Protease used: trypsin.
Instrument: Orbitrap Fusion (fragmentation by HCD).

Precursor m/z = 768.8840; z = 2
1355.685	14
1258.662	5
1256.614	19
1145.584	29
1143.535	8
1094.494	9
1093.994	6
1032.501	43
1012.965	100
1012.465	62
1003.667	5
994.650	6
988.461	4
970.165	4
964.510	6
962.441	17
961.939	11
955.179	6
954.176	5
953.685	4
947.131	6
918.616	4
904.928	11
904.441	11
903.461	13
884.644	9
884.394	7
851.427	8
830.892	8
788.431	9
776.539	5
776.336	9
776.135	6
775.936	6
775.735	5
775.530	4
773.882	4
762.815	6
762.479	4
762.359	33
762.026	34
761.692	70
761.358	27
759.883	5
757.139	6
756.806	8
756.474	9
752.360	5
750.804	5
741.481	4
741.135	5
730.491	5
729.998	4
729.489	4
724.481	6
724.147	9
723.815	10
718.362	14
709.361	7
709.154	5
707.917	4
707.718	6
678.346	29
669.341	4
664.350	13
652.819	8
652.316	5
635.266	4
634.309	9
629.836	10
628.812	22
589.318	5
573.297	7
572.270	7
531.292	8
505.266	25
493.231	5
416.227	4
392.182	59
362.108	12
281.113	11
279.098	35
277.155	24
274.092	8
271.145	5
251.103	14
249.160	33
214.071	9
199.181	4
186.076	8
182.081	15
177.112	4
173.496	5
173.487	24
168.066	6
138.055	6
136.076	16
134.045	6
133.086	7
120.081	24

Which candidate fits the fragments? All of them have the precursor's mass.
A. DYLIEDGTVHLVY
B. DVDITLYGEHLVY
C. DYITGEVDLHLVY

Answer: A

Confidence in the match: very strong, 99%
Explained peaks:
136.076  Imm-Y
182.081  y1
251.103  a2
279.098  b2
392.182  b3
505.266  b4
531.292  y4
572.270  b10^2+
573.297  y10^2+
628.812  b11^2+
629.836  y11^2+
634.309  b5
669.341  b12-H2O^2+
678.346  b12^2+
759.883  p-H2O^2+
788.431  y7
903.461  y8
988.461  b9-H2O
1032.501  y9
1143.535  b10
1145.584  y10
1256.614  b11
1258.662  y11
1355.685  b12